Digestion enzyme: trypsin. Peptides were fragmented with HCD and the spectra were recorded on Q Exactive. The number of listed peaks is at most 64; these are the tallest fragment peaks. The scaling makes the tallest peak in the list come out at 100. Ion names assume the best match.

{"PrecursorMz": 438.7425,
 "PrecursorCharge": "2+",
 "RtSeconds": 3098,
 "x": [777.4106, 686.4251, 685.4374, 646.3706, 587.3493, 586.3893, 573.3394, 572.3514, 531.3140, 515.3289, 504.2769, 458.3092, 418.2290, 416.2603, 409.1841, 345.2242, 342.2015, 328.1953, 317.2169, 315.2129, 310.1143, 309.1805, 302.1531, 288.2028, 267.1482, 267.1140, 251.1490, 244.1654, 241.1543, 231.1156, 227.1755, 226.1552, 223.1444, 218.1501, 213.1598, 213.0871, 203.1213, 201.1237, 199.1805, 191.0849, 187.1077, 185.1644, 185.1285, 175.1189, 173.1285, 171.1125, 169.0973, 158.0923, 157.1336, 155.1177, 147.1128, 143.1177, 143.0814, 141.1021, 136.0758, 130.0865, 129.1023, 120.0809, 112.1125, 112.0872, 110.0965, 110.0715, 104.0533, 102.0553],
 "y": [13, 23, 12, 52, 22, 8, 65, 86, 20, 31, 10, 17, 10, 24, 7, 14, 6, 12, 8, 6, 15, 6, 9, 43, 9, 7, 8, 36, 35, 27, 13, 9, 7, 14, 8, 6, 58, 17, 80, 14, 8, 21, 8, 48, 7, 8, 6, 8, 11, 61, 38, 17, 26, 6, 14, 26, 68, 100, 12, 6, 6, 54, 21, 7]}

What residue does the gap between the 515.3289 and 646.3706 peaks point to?
Observed difference: 131.0417. Matching residue: methionine (M). Residue mass: 131.0405.

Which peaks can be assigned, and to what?
- 175.1189: y1 +R
- 345.2242: y3 +LG
- 416.2603: y4 +A
- 515.3289: y5 +V
- 646.3706: y6 +M
- 777.4106: y7 +M
- 231.1156: b2 +VM
- 158.0923: y1-NH3
- 328.1953: y3-NH3
- 203.1213: a2
- 302.1531: int. MVA
- 104.0533: M immonium
- 112.0872: R-NH3 immonium

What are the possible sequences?
VMMVALGR - 99%